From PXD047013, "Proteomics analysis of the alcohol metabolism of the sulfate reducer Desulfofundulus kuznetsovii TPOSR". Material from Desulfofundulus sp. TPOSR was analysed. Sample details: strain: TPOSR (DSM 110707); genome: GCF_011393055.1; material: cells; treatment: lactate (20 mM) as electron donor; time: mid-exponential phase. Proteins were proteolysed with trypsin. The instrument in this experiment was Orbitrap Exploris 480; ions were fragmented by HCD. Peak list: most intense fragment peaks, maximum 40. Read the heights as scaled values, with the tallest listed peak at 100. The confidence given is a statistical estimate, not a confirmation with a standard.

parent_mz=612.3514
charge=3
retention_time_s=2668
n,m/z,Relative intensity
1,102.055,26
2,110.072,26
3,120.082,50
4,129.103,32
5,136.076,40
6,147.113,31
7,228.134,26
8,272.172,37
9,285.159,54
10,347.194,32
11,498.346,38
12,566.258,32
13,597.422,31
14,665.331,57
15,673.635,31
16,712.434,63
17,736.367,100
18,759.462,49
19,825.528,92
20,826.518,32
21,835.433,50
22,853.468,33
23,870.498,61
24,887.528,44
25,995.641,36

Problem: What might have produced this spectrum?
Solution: {"HVEEAVAVLQSILVAEK": 0.99}

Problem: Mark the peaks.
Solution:
736.37: b7
870.50: y8-NH3
665.33: b6
835.43: b8
759.46: y7
887.53: y8
347.19: y3
129.10: y1-H2O
566.26: b5
147.11: y1
102.06: immonium E
110.07: immonium H
Another precursor seems to contribute: LNGLLDVLIPR, charge 2, m/z 611.88; its peaks: b2 228.13, y2 272.17, b3 285.16, y4 498.35, y6 712.43, y7 825.53